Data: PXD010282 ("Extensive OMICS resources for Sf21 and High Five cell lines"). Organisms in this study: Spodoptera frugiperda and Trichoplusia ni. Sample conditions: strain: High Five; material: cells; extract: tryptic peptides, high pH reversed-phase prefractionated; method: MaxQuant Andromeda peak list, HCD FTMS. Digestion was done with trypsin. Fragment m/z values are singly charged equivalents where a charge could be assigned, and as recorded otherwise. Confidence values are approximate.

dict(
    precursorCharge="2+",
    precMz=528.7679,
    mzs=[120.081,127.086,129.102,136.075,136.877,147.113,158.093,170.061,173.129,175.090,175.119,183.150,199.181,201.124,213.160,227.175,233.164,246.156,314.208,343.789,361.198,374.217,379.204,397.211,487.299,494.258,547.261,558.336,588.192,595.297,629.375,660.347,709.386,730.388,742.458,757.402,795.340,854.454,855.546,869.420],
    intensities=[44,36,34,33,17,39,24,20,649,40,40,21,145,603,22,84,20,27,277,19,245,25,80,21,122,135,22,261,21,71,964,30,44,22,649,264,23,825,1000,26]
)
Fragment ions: y_1 175.119 | y_2 361.198 | y_4 547.261 | y_5 660.347 | y_6 757.402 | y_6(2+) 379.204 | y_7 854.454 | y_1-17 158.093 | a_2 175.090 | internal PIAD 397.211 | internal PPIAD 494.258
Possible peptides:
1. AMPPIADWR [firm, 99%]
Modifications: none; Formula: C48H73N13O12S; Theoretical neutral mass: 1055.5222 Da; Precursor mass error: -0.9 ppm; Intensity explained: 24%; Source protein: Protein furry isoform X1 (LOC113504291, A0A7E5WQ86); Location: 75-83; Order taken from the database: A1-M2, A6-D7